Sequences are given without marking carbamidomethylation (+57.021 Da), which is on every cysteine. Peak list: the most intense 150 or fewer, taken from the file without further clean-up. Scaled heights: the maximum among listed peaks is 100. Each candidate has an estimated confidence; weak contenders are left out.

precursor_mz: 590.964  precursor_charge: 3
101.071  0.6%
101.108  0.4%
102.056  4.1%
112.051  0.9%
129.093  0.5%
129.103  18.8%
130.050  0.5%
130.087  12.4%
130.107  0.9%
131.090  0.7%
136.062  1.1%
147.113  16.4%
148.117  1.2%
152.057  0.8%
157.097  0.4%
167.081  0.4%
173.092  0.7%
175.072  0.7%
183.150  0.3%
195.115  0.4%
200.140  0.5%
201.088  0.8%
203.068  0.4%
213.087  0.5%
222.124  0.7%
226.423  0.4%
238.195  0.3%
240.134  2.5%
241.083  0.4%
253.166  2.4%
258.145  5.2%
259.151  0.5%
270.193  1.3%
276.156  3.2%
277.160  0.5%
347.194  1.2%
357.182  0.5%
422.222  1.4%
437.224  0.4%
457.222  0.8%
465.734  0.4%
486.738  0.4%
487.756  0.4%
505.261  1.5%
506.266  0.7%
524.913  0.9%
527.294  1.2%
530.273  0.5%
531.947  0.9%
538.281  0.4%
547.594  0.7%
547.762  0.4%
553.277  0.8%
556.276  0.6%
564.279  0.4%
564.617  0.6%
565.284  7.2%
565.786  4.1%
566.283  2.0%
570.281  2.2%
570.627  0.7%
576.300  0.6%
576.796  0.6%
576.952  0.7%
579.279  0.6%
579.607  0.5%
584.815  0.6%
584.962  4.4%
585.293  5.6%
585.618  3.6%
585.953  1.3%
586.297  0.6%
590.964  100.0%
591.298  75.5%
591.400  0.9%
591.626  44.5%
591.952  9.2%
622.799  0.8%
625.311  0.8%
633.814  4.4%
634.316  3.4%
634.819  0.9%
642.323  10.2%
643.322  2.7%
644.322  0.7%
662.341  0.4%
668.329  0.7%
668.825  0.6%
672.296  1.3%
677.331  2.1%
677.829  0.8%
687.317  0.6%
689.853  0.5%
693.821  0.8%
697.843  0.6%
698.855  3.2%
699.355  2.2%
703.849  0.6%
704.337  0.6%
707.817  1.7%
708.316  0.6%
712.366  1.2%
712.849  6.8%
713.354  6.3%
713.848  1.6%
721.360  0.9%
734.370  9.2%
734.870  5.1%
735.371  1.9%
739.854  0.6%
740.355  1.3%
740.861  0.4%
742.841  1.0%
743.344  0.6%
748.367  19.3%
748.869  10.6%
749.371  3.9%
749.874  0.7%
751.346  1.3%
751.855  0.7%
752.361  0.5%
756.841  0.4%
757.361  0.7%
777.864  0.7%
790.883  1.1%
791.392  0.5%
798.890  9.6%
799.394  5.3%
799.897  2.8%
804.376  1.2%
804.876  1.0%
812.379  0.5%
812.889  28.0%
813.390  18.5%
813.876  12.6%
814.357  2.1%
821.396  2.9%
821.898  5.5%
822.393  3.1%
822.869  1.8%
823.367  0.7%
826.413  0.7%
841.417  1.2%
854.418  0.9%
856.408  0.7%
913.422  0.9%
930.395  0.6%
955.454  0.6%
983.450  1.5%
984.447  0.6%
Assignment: IRQEDAQGPRDSAAEK
Posterior probability: 99%
Mods: none | Formula: C71H119N25O28 | Theoretical neutral mass: 1769.8656 Da | Explained intensity: 70% | Backbone bonds with an ion: 13 of 15 | Protein match: Caskin-1 (CASKIN1, Q8WXD9) | Location: 1391-1406 | Taxon: Homo sapiens | Precursor neutral mass: 1769.870 Da
Explained peaks: imm. Q at 101.07 | imm. K at 101.11 | imm. E at 102.06 | y1-H2O at 129.10 | y1-NH3 at 130.09 | y1-H2O M+1 at 130.11 | y1-NH3 M+1 at 131.09 | y1 at 147.11 | y1 M+1 at 148.12 | int. AE-CO at 173.09 | int. DS-CO at 175.07 | int. AE at 201.09 | int. DS at 203.07 | b2-NH3 at 253.17 | y2-H2O at 258.15 | y2-H2O M+1 at 259.15 | b2 at 270.19 | y2 at 276.16 | y2 M+1 at 277.16 | y3 at 347.19 | b6 2+ at 357.18 | y8 2+ at 437.22 | y9-NH3 2+ at 457.22 | y9 2+ at 465.73 | y5 at 505.26 | y5 M+1 at 506.27 | b4 at 527.29 | y11-H2O 2+ at 556.28 | y11 2+ at 565.28 | y11 2+ M+1 at 565.79 | y11 2+ M+2 at 566.28 | b10 2+ at 576.30 | b10 2+ M+1 at 576.80 | prec-H2O 3+ at 584.96 | prec-NH3 3+ at 585.29 | prec 3+ at 590.96 | prec 3+ M+1 at 591.30 | y12 2+ at 622.80 | b11 2+ at 633.81 | b11 2+ M+1 at 634.32 | b11 2+ M+2 at 634.82 | b5 at 642.32 | b5 M+1 at 643.32 | b5 M+2 at 644.32 | b12-H2O 2+ at 668.33 | b12-H2O 2+ M+1 at 668.83 | b12 2+ at 677.33 | b12 2+ M+1 at 677.83 | y13 2+ at 687.32 | b13-H2O 2+ at 703.85 | b13-NH3 2+ at 704.34 | b13 2+ at 712.85 | b13 2+ M+1 at 713.35 | b14-NH3 2+ at 739.85 | y14-NH3 2+ at 742.84 | y14-NH3 2+ M+1 at 743.34 | b14 2+ at 748.37 | b14 2+ M+1 at 748.87 | b14 2+ M+2 at 749.37 | b14 2+ M+3 at 749.87 | y14 2+ at 751.35 | y14 2+ M+1 at 751.86 | y14 2+ M+2 at 752.36 | b15-NH3 2+ at 804.38 | b15-NH3 2+ M+1 at 804.88 | b15 2+ at 812.89 | b15 2+ M+1 at 813.39 | b7 at 841.42

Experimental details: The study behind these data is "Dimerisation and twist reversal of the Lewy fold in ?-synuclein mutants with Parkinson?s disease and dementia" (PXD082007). Derived from Homo sapiens. The sample: material: brain; extract: sarkosyl-insoluble fraction; clinical group: Parkinson's disease; method: label-free LC-MS/MS, Q Exactive Plus. Proteolysis: trypsin. Method used for fragmentation: HCD.